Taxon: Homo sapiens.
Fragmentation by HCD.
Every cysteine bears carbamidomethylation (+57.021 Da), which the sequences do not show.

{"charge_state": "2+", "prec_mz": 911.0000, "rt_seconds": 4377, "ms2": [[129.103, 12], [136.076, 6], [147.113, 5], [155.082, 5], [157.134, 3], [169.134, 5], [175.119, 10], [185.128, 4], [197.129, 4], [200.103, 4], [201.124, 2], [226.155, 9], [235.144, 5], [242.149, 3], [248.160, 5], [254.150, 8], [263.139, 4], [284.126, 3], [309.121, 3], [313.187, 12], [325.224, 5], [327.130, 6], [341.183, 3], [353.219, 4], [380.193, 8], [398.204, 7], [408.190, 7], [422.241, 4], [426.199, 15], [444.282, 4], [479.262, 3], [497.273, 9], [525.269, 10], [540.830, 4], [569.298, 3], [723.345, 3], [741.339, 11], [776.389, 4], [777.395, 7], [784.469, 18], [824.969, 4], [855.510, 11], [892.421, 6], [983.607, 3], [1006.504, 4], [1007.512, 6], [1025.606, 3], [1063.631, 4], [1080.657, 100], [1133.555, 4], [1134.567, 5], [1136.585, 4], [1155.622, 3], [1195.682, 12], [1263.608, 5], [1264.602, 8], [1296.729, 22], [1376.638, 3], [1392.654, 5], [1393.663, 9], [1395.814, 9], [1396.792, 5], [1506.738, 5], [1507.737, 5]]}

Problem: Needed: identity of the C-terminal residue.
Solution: Arginine (R).

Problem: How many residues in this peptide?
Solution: Residues: 18.

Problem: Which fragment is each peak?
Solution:
y10+	1080.657
y12+	1296.729
y7+	784.469
b5+	426.199
y11+	1195.682
internal-NVV	313.187
y8+	855.510
b8+	741.339
y1+	175.119
b6+	525.269
y13+	1395.814
internal-PK	226.155
a6+	497.273
internal-GPV	254.150
a5+	398.204
b5-H2O+	408.190
b4+	327.130
internal-GP	155.082
b12+	1134.567
internal-PV-CO	169.134
y16++	824.969
internal-PV	197.129
y10++	540.830
y10-NH3+	1063.631
internal-GPVV	353.219
internal-DPK	341.183
b4-H2O+	309.121
y9+	983.607
internal-VT	201.124

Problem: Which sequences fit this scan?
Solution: GDGPVVTDPKAPNVVVTR [99%]

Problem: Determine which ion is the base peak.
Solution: At m/z 1080.657: y10+, corresponding to the last 10 residues (PKAPNVVVTR), charge 1+.

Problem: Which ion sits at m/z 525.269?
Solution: That's b6+ at m/z 525.269, in other words the first 6 residues (GDGPVV), charge 1+.